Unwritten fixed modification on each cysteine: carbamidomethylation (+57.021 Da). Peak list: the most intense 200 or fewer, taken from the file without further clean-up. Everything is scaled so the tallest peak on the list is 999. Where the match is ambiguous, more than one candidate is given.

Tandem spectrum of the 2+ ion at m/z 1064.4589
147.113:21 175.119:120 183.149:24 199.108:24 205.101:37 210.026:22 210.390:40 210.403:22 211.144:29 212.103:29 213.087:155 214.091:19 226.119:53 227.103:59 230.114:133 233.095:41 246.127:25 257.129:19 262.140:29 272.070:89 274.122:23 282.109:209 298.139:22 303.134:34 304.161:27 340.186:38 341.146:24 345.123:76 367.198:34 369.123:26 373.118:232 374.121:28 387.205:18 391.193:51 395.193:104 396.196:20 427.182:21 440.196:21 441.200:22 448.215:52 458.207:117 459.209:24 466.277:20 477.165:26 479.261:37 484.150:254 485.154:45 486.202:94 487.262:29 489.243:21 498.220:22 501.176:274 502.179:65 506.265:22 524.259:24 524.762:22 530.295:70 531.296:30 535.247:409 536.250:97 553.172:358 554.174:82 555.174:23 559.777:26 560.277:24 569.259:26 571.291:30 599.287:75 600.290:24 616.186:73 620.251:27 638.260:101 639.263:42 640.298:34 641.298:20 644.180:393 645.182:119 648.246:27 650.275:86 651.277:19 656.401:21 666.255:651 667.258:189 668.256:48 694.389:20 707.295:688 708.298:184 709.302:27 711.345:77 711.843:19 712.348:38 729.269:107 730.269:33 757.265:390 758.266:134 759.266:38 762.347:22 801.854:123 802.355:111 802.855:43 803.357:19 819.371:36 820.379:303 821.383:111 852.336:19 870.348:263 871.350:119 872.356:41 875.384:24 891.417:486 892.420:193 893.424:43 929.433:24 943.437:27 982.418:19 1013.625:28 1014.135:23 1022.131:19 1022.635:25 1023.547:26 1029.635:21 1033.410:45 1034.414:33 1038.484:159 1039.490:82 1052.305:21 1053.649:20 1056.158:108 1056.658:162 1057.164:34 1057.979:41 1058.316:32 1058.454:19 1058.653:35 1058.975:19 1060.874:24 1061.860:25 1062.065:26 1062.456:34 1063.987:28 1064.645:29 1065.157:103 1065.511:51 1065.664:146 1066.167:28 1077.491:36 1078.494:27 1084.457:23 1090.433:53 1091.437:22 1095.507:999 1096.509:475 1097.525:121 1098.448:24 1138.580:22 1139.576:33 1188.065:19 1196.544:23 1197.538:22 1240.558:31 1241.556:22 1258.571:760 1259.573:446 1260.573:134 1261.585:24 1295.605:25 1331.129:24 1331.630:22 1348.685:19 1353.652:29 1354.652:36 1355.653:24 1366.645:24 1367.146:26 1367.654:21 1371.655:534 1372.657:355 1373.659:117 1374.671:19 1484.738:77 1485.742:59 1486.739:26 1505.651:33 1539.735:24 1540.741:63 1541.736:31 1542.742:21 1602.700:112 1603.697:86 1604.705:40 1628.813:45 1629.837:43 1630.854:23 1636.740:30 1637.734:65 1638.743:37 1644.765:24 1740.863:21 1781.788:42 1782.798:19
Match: [Gln->pyro-Glu]-QCPDCILYGFAIGDSGSER (confidence 0.99)
Mods: cyclisation to pyroglutamate on the N-terminus
Elemental formula: C90H134N24O32S2
Calculated monoisotopic mass: 2126.9037 Da
Intensity explained: 61%
Backbone bonds with an ion: 17 of 18
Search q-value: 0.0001
Source protein: Slr7012 protein (slr7012, Q6ZEI6)
Protein positions: 106-124
Organism: Synechocystis sp.
Observed mass: 2126.903 Da
Explained peaks: y1 = 175.119 | internal-PD = 213.087 | internal-PD M+1 = 214.091 | internal-CI-28 = 246.127 | b2 = 272.070 | internal-CI = 274.122 | y2 = 304.161 | b3 = 369.123 | internal-CPD = 373.118 | internal-CPD M+1 = 374.121 | internal-CIL = 387.205 | y3 = 391.193 | y4 = 448.215 | b4 = 484.150 | b4 M+1 = 485.154 | internal-PDCI = 486.202 | y5 = 535.247 | y5 M+1 = 536.250 | internal-PDCIL = 599.287 | internal-PDCIL M+1 = 600.290 | a5 = 616.186 | b5 = 644.180 | b5 M+1 = 645.182 | y6 = 650.275 | y6 M+1 = 651.277 | y7 = 707.295 | y7 M+1 = 708.298 | y7 M+2 = 709.302 | a6 = 729.269 | a6 M+1 = 730.269 | b6 = 757.265 | b6 M+1 = 758.266 | b6 M+2 = 759.266 | internal-PDCILY = 762.347 | y8 = 820.379 | y8 M+1 = 821.383 | b7-18 = 852.336 | b7 = 870.348 | b7 M+1 = 871.350 | b7 M+2 = 872.356 | y9 = 891.417 | y9 M+1 = 892.420 | y9 M+2 = 893.424 | b8 = 1033.410 | b8 M+1 = 1034.414 | y10 = 1038.484 | y10 M+1 = 1039.490 | y11-18 = 1077.491 | y11-18 M+1 = 1078.494 | b9 = 1090.433 | b9 M+1 = 1091.437 | y11 = 1095.507 | y11 M+1 = 1096.509 | y12-18 = 1240.558 | y12-18 M+1 = 1241.556 | y12 = 1258.571 | y12 M+1 = 1259.573 | y12 M+2 = 1260.573 | y12 M+3 = 1261.585 | y13-18 = 1353.652 | y13-18 M+1 = 1354.652 | y13-18 M+2 = 1355.653 | y13 = 1371.655 | y13 M+1 = 1372.657 | y13 M+2 = 1373.659 | y13 M+3 = 1374.671 | y14 = 1484.738 | y14 M+1 = 1485.742 | y14 M+2 = 1486.739 | y15 = 1644.765

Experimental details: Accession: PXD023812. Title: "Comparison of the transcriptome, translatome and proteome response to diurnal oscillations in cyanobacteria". This one is from Synechocystis sp. PCC 6803 substr. GT-I. Experimental condition: strain: PCC 6803 substrain GT-I; material: cells; medium: BG-11; setting: turbidostat photobioreactor, artificial day-night light regime, 7% CO2. enzyme=trypsin. Spectra from Q Exactive HF, fragmentation method HCD.